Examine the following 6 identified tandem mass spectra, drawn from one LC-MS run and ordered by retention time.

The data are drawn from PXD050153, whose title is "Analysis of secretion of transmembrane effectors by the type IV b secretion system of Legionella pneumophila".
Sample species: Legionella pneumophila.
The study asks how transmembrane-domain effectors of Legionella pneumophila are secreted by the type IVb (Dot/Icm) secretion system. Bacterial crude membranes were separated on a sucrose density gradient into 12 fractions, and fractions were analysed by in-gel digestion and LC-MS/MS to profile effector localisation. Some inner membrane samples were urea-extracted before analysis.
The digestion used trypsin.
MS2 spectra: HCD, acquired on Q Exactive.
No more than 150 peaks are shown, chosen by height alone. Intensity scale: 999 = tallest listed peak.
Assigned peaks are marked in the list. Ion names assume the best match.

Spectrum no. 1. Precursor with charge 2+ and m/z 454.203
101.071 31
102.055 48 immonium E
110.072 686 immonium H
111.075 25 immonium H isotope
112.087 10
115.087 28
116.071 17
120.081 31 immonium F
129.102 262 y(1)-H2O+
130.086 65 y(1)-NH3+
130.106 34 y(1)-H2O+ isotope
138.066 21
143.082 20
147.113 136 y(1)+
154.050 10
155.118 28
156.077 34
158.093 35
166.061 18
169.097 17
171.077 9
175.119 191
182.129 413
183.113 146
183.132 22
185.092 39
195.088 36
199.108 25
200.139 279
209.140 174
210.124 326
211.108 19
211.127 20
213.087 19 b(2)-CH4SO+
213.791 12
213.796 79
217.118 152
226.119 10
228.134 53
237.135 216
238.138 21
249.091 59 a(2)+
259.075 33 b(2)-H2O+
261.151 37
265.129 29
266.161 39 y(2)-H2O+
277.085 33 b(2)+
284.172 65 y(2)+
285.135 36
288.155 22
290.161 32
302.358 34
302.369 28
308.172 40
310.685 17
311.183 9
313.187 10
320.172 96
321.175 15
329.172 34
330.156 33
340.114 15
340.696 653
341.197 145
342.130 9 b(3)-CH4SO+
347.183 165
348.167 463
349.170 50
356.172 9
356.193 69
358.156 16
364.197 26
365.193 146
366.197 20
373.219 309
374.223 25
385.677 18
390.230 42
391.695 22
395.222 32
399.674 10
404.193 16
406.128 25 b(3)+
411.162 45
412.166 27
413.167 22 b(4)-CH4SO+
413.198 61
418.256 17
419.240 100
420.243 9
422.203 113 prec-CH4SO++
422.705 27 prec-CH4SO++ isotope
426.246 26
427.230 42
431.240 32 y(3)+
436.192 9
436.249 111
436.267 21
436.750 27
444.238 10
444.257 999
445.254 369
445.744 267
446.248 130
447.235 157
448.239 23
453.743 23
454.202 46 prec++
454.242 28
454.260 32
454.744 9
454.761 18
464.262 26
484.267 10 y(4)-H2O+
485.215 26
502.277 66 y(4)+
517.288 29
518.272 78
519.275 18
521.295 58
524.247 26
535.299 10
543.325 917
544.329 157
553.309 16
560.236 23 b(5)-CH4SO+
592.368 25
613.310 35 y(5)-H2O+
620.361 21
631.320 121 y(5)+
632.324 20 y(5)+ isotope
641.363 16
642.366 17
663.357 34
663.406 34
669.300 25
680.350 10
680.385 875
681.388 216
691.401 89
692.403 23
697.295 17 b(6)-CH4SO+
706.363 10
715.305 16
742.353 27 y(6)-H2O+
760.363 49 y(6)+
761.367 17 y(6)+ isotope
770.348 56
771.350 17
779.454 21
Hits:
- M[Oxidation]EEAFHK (0.90)
Chemical formula: C39H58N10O13S
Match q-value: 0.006
Order taken from the database: none
Further peaks fit a co-eluting peptide: QVHVAPTR (2+), giving 175.119: y(1)+, 228.134: b(2)+, 365.193: b(3)+, 373.219: y(3)+, 444.257: y(4)+, 464.262: b(4)+, 535.299: b(5)+, 543.325: y(5)+, 680.385: y(6)+, 779.454: y(7)+

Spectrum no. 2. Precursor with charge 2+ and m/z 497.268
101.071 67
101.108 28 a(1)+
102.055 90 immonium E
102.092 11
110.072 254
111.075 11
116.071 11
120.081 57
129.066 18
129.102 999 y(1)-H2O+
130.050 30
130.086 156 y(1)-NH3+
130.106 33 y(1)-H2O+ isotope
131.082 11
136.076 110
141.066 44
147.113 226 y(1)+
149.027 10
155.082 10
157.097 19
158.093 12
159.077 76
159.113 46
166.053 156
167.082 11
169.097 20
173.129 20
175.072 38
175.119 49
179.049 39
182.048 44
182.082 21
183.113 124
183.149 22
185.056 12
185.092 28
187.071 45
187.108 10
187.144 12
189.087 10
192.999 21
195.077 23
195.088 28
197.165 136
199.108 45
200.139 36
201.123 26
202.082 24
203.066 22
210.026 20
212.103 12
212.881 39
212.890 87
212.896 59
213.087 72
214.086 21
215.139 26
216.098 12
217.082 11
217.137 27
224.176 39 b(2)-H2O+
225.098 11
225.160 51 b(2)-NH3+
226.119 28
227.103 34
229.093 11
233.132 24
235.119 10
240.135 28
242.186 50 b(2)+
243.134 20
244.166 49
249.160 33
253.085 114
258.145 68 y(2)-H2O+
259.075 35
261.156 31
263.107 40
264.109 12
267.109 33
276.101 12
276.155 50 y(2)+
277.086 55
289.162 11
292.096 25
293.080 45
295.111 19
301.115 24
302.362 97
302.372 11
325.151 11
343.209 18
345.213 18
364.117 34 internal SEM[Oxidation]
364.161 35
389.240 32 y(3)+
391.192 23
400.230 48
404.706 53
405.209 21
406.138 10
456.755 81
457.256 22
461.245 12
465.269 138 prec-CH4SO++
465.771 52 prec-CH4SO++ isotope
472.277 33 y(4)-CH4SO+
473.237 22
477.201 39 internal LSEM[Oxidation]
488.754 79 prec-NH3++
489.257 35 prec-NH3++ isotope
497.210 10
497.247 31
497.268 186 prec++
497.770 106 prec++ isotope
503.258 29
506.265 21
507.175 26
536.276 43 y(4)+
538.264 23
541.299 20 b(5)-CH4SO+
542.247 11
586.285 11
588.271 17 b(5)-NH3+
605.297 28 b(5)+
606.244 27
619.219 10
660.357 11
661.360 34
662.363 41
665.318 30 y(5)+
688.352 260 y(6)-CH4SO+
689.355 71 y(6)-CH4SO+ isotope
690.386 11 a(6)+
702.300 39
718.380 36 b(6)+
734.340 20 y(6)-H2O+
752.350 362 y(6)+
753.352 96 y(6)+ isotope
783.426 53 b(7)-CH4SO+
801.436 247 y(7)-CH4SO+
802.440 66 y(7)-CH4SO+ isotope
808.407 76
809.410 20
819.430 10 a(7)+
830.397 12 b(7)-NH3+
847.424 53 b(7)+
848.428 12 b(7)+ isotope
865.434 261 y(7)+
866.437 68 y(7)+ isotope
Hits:
- KLSEM[Oxidation]LEK (0.99)
Chemical formula: C42H76N10O15S
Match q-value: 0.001
Order taken from the database: none

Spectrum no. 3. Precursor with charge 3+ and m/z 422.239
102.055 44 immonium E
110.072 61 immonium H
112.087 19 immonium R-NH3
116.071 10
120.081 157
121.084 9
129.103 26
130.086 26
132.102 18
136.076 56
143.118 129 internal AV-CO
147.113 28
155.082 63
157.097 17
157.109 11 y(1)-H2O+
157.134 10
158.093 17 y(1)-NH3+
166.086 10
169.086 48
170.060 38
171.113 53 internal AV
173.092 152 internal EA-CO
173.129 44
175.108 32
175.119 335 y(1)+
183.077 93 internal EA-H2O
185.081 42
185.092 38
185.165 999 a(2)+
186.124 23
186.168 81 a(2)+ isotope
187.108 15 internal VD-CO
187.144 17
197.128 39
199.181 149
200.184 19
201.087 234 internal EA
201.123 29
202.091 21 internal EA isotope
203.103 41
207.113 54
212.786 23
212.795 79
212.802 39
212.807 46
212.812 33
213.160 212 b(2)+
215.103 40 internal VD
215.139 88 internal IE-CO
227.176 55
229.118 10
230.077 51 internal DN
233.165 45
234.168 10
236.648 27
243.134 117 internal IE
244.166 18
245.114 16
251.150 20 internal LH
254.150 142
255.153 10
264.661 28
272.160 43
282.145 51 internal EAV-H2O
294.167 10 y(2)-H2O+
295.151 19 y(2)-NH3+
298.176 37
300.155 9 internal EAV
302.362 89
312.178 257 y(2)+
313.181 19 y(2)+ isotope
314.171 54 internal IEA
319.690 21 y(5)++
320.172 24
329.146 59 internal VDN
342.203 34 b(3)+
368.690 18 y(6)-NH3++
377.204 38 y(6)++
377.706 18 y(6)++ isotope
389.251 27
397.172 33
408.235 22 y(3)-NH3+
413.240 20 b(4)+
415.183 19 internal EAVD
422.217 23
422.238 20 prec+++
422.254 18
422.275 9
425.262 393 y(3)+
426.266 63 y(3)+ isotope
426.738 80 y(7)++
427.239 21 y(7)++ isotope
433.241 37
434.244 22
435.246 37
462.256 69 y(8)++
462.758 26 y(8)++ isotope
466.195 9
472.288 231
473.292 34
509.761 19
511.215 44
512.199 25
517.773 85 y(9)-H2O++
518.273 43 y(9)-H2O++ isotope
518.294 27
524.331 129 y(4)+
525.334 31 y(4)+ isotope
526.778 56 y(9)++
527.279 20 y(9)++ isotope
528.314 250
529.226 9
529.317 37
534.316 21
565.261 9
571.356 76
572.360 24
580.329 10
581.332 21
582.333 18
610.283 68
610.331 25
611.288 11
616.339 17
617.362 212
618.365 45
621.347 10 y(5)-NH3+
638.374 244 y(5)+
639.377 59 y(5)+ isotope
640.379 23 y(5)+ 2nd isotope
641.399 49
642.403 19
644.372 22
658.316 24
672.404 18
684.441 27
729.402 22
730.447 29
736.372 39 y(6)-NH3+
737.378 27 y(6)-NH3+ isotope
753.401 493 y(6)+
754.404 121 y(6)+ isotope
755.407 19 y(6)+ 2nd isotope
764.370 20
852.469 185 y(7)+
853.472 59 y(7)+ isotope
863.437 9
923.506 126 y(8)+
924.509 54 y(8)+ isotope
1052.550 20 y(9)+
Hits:
- VIEAVDNVLHR (0.99)
Chemical formula: C55H93N17O17
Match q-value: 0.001
Taxon: Legionella pneumophila
Order taken from the database: V1-I2

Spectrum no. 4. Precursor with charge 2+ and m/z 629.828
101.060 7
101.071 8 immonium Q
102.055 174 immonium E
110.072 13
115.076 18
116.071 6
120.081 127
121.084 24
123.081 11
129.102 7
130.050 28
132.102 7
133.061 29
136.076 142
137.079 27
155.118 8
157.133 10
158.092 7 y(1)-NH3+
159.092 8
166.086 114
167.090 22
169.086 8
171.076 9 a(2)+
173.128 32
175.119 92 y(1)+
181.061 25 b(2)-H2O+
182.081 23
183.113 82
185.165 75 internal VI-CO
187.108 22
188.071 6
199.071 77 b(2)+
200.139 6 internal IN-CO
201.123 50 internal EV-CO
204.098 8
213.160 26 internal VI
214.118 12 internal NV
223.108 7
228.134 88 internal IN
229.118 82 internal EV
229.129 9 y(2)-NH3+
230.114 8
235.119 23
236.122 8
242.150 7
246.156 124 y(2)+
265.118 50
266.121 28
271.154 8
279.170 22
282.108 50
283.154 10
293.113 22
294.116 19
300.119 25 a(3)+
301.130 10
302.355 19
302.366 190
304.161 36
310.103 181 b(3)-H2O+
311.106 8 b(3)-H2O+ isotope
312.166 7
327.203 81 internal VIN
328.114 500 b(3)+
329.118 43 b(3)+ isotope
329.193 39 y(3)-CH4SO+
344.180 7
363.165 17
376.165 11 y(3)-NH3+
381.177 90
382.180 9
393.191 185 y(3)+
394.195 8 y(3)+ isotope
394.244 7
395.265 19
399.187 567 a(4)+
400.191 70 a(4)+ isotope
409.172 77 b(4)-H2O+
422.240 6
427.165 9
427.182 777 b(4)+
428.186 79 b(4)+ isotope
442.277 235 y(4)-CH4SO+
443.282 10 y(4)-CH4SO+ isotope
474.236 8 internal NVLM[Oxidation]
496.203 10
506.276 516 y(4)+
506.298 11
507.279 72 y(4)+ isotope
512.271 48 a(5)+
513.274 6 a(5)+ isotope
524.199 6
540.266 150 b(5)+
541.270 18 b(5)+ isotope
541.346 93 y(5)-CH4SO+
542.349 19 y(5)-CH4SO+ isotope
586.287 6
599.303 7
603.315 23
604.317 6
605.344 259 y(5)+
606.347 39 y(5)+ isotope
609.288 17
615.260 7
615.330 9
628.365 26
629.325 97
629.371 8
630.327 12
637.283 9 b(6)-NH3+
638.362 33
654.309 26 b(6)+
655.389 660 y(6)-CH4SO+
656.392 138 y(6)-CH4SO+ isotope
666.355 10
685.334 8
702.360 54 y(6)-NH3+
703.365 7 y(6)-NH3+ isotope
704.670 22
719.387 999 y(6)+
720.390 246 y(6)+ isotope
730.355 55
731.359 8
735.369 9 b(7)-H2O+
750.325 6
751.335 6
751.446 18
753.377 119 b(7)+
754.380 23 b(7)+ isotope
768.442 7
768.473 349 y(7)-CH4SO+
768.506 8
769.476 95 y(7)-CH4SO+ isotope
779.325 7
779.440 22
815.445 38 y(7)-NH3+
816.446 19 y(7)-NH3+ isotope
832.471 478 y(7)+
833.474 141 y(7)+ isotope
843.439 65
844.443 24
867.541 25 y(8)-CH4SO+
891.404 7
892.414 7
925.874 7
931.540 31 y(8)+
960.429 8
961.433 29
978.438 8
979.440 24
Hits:
- [Gln->pyro-Glu]-QSEVINVLM[Oxidation]AR (0.99)
Chemical formula: C53H91N15O18S
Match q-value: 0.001
Order taken from the database: Q1-S2

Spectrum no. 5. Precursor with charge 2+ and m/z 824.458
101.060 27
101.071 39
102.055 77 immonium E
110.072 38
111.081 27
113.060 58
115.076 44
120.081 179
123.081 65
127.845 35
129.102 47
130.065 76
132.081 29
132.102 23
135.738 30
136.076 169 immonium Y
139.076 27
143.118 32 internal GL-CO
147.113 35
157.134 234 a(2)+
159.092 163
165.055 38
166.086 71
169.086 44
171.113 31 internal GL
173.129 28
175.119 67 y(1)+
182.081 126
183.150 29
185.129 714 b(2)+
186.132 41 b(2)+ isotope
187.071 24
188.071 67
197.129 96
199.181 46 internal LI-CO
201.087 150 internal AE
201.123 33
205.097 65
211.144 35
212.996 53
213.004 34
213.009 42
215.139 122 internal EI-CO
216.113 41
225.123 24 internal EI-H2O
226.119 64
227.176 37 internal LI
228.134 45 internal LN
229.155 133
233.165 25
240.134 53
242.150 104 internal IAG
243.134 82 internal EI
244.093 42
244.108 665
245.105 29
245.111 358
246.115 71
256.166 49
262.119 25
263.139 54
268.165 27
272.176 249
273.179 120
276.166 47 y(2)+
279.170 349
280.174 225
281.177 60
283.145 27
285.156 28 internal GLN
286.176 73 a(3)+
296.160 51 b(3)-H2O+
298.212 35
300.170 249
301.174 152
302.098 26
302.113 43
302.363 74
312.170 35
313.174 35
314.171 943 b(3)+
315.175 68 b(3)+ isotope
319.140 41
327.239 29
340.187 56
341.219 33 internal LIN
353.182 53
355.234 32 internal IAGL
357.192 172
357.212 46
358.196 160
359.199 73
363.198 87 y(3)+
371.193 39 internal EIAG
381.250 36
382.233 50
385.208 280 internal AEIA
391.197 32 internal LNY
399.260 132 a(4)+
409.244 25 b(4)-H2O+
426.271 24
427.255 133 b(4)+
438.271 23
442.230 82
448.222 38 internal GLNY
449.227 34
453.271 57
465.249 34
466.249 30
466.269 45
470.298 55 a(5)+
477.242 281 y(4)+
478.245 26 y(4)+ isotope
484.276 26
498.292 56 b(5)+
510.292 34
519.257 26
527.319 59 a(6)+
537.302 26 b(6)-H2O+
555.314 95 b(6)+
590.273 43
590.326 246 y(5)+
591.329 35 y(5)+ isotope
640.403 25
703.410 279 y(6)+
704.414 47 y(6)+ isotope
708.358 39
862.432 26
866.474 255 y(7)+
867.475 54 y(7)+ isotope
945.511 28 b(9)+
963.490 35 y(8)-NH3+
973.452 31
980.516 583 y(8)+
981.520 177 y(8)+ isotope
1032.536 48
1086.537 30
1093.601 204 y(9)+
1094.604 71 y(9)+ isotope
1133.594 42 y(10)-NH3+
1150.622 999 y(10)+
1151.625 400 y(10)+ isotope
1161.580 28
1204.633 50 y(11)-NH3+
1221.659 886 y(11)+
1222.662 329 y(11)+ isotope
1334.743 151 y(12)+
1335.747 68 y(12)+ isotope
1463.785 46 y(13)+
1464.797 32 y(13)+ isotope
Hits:
- LAEIAGLNYLINSTR (0.99)
Chemical formula: C73H122N20O23
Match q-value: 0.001
Order taken from the database: L1-A2

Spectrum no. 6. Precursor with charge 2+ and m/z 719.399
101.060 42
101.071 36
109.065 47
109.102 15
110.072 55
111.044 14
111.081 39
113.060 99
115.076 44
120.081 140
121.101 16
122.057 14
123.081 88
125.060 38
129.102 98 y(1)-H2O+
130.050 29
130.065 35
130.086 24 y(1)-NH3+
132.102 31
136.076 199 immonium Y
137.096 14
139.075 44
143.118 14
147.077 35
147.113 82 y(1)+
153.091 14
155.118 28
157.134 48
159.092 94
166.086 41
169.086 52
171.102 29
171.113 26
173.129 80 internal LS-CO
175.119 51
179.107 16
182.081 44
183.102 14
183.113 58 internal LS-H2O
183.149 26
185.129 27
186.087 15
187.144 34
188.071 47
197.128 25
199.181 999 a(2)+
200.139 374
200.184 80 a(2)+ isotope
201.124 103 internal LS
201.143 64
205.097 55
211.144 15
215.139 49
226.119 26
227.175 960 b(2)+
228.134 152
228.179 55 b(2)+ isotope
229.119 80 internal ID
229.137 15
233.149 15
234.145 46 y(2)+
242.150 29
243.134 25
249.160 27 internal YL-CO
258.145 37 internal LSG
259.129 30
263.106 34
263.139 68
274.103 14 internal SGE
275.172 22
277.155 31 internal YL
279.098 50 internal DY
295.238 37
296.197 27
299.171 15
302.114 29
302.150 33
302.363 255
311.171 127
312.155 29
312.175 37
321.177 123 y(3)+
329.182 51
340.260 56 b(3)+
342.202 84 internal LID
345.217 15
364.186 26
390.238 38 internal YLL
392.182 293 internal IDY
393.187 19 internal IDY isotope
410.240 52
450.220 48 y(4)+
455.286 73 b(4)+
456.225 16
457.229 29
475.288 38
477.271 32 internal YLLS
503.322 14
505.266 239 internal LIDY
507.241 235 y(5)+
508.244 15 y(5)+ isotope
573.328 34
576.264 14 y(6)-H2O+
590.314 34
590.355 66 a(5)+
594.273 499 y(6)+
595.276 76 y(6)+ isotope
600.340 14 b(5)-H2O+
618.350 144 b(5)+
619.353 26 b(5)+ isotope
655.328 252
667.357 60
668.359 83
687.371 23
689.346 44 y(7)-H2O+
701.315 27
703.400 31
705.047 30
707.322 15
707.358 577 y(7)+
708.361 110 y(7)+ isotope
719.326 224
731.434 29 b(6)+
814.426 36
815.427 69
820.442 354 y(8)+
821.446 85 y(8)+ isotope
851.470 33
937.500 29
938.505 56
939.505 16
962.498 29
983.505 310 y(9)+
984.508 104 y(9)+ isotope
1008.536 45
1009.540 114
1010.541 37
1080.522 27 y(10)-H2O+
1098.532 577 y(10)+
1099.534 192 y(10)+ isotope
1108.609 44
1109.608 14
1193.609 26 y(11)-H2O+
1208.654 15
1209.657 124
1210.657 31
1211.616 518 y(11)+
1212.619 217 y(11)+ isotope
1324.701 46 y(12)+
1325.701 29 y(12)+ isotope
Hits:
- LLIDYLLSGESSK (0.99)
Chemical formula: C65H108N14O22
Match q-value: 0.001
Taxon: Legionella pneumophila
Order taken from the database: none